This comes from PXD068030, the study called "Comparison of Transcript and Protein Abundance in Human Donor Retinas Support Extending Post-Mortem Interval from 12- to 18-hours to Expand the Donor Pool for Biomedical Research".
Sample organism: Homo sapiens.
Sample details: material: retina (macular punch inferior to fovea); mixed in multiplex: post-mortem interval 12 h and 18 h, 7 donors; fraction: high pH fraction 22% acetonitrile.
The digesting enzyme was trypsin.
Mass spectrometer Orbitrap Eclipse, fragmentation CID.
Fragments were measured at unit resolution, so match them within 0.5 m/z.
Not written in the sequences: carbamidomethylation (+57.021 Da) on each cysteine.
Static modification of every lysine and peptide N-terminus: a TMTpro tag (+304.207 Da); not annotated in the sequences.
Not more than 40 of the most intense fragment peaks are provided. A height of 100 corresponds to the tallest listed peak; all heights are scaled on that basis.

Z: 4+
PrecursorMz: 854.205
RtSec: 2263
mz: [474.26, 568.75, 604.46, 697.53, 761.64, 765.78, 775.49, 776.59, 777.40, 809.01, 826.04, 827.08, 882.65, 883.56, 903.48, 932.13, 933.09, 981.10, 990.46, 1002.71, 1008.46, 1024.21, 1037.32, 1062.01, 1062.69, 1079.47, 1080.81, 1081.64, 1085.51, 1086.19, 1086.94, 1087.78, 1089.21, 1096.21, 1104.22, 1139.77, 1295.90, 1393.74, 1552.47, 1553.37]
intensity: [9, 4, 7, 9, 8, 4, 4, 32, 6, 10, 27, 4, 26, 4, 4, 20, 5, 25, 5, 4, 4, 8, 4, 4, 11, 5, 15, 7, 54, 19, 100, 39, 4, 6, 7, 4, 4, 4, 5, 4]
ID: SKGPSAAGEQEPDKESGASVDEVAR (high)
Calculated mass: 3412.7892 Da; Share of listed intensity explained: 44%; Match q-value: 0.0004; From protein: Methionine aminopeptidase 2 (METAP2, P50579); Position in protein: 45-69; Species: Homo sapiens
Ion assignments:
* 474.26 = y4
* 775.49 = y7
* 903.48 = y9
* 990.46 = y10
* 776.59 = y12(2+)
* 882.65 = y14(2+)
* 1104.22 = y18(2+)
* 1295.90 = y23(2+)
* 1008.46 = y24(3+)
* 568.75 = b6(2+)
* 604.46 = b7(2+)
* 1393.74 = b9
* 697.53 = b9(2+)
* 761.64 = b10(2+)
* 826.04 = b11(2+)
* 932.13 = b13(2+)
* 809.01 = b15(3+)
* 981.10 = b21(3+)
* 1024.21 = b22(3+)
* 1080.81 = b24(3+)